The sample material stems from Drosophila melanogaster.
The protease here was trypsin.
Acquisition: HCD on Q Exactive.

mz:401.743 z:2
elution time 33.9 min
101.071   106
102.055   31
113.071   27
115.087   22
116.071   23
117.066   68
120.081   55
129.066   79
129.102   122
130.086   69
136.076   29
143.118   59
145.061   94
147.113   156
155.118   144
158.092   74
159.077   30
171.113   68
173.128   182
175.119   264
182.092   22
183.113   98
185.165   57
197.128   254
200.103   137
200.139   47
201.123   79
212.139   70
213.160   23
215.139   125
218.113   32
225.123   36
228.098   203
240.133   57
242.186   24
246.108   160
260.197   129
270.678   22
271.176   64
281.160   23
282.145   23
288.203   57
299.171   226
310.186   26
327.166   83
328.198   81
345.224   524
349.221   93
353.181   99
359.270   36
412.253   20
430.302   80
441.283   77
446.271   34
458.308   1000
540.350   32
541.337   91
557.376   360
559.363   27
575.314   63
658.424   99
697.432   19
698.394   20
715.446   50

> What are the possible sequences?
SGTVIGIR
Reliability: 0.99
Competing matches: none close

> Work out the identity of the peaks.
y4 = 458.308; y3 = 345.224; y5 = 557.376; y1 = 175.119; b3-H2O = 228.098; internal-TV-CO = 173.128; b3 = 246.108; y6 = 658.424; internal-TV-H2O = 183.113; b2 = 145.061; y7-H2O++ = 349.221; b4-H2O = 327.166; y3-NH3 = 328.198; internal-TV = 201.123; y4-NH3 = 441.283; y1-NH3 = 158.092; a2 = 117.066; internal-IG = 171.113; y2-NH3 = 271.176; internal-IG-CO = 143.118; y2 = 288.203; internal-VI-CO = 185.165; y7 = 715.446; y5-NH3 = 540.350; a3 = 218.113; internal-GT = 159.077; internal-VI = 213.160; y5-NH3++ = 270.678; y7-H2O = 697.432

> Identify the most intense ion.
The ion y4 gives the peak at m/z 458.308; it corresponds to the last 4 residues (IGIR), charge 1+.